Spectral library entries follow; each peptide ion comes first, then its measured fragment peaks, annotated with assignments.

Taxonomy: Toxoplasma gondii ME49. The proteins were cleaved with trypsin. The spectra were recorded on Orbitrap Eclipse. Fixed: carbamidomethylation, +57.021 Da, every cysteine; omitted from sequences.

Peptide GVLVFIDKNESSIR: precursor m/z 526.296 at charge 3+
110.071 <114>
120.080 <439> (immonium F)
127.086 <220>
129.065 <51>
129.102 <999> (a2)
130.086 <83>
136.075 <105>
147.113 <154>
157.097 <327> (b2)
175.090 <153>
175.119 <222> (y1)
181.521 <125>
183.149 <52>
185.165 <359> (internal VL-28)
187.144 <109>
197.128 <86>
199.180 <55>
201.123 <132> (internal SI)
203.083 <47>
204.135 <63>
211.145 <48>
213.160 <180> (internal VL)
215.139 <96>
219.149 <182> (internal VF-28)
225.161 <73>
226.119 <58>
233.165 <386> (internal FI-28)
243.133 <58>
244.130 <127> (internal DK)
247.144 <149> (internal VF)
261.160 <75> (internal FI)
270.181 <401> (b3)
272.173 <56>
298.177 <63>
333.213 <48>
360.226 <105> (internal LVF)
365.123 <58>
375.235 <61> (y3)
376.186 <72> (internal FID)
417.229 <153> (y7^2+)
462.266 <309> (y4)
474.743 <175> (y8^2+)
522.272 <54> (y9-18^2+)
531.285 <312> (y9^2+)
591.308 <169> (y5)
592.325 <65>
596.310 <132> (y10-17^2+)
601.303 <80>
604.820 <685> (y10^2+)
605.321 <848> (y10^2+ 13C)
609.331 <108>
645.847 <66> (y11-17^2+)
647.352 <56>
654.353 <330> (y11^2+)
705.355 <608> (y6)
710.897 <146> (y12^2+)
711.397 <220> (y12^2+ 13C)
736.370 <72>
778.385 <52>
833.449 <350> (y7)
931.448 <100> (y8-17)
948.477 <737> (y8)
1061.558 <186> (y9)
1208.630 <154> (y10)
Confidence: 99%

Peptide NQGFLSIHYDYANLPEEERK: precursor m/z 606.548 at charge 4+
110.071 <63> (immonium H)
115.049 <27>
120.080 <111> (immonium F)
129.101 <40> (y1-18)
132.076 <138>
136.075 <107> (immonium Y)
141.065 <21>
175.118 <39>
177.101 <40> (internal GF-28)
184.071 <23>
185.165 <31>
190.200 <22>
191.765 <22>
199.107 <31> (internal PE-28)
203.102 <35>
205.098 <43> (internal GF)
209.054 <42>
213.157 <24>
226.082 <105> (b2-17)
227.102 <40> (internal PE)
231.097 <36>
243.108 <114> (b2)
266.075 <35>
300.131 <33> (b3)
303.214 <50> (y2)
343.141 <50>
387.201 <37>
394.201 <434> (y6^2+)
416.162 <31>
432.255 <35> (y3)
433.201 <26>
474.252 <75>
561.297 <102> (y4)
588.803 <33>
616.268 <34>
621.973 <60> (y15^3+)
652.281 <29>
659.301 <161>
682.817 <85>
690.341 <155> (y5)
732.346 <40>
787.394 <999> (y6)
788.885 <44>
832.393 <74> (y13^2+)
850.437 <63>
872.406 <43>
900.486 <38> (y7)
932.452 <50> (y15^2+)
946.554 <47>
964.420 <88>
1014.524 <40> (y8)
1077.506 <72>
1078.495 <44>
1096.502 <35>
1167.532 <59>
1168.558 <43>
1281.584 <121>
Confidence: 99%

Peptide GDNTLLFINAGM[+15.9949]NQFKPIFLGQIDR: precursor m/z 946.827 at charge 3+
120.081 <237> (immonium F)
129.102 <87>
136.075 <101>
147.079 <54>
171.075 <63>
175.119 <192> (y1)
227.175 <71>
342.133 <72>
360.150 <82> (a4)
370.137 <181> (b4-18)
388.148 <193> (b4)
438.199 <127>
456.211 <168>
483.221 <209> (b5-18)
484.208 <115> (b5-17)
501.230 <184> (b5)
553.684 <80>
588.313 <231> (y5)
597.292 <175> (b6-17)
614.316 <105> (b6)
701.401 <111> (y6)
737.377 <118>
809.432 <112>
834.399 <89>
848.460 <205> (y7)
890.468 <174> (y15^2+)
925.980 <159> (y16^2+)
951.006 <102> (y17-64^2+)
951.503 <206> (y17-64^2+ 13C)
983.009 <303> (y17^2+)
983.507 <483> (y17^2+ 13C)
1004.462 <137>
1005.484 <96>
1007.538 <196>
1008.054 <204>
1008.490 <94>
1009.487 <99>
1034.532 <126>
1038.520 <136>
1039.538 <273> (y18^2+)
1040.050 <504>
1054.498 <132>
1058.601 <999> (y9)
1081.087 <236> (y19-64^2+)
1081.587 <490> (y19-64^2+ 13C)
1082.071 <162>
1113.084 <396> (y19^2+)
1113.589 <853> (y19^2+ 13C)
1137.633 <252> (y20-64^2+)
1167.575 <120>
1169.618 <193> (y20^2+)
1170.127 <777>
1180.094 <531>
1186.702 <192> (y10)
1194.666 <114>
1226.655 <137>
1334.760 <158>
Confidence: 99%

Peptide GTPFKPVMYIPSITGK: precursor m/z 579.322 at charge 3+
110.070 <36>
113.071 <39>
120.080 <90> (immonium F)
128.082 <30>
129.102 <236> (y1-18)
130.086 <31> (y1-17)
131.081 <114> (a2)
136.075 <240> (immonium Y)
137.495 <27>
147.113 <71> (y1)
148.885 <65>
148.895 <76>
148.916 <87>
148.926 <38>
157.097 <33> (internal PS-28)
159.076 <81> (b2)
159.112 <47>
163.675 <30>
169.133 <53> (internal PV-28)
173.128 <57>
175.119 <98>
183.149 <39>
185.091 <49> (internal PS)
186.123 <107> (y2-18)
197.129 <46> (internal PV)
201.122 <49> (y4-17^2+)
204.134 <76> (y2)
215.138 <44> (internal IT)
217.133 <77> (internal PF-28)
245.127 <82> (internal PF)
249.161 <48>
254.151 <50>
276.168 <63> (internal FK)
280.165 <63> (internal IPS-18)
298.178 <49> (internal IPS)
301.679 <254> (y6^2+)
305.182 <169> (y3)
312.697 <45>
328.169 <42> (internal PVM)
373.225 <95> (internal PFK)
381.210 <36>
394.225 <37>
399.222 <96> (internal PSIT)
418.273 <50>
418.732 <48>
432.230 <39>
491.230 <38> (internal PVMY)
505.301 <120> (y5)
506.295 <39>
569.344 <55> (internal PFKPV)
584.342 <52> (y6-18)
602.352 <999> (y6)
619.331 <62>
700.383 <70> (internal PFKPVM)
715.434 <101> (y7)
858.456 <98> (b8)
863.450 <171>
878.497 <52> (y8)
899.224 <43>
976.531 <45>
977.527 <62>
1003.508 <40> (b9-18)
1021.517 <129> (b9)
1205.657 <143> (y11)
Confidence: 99%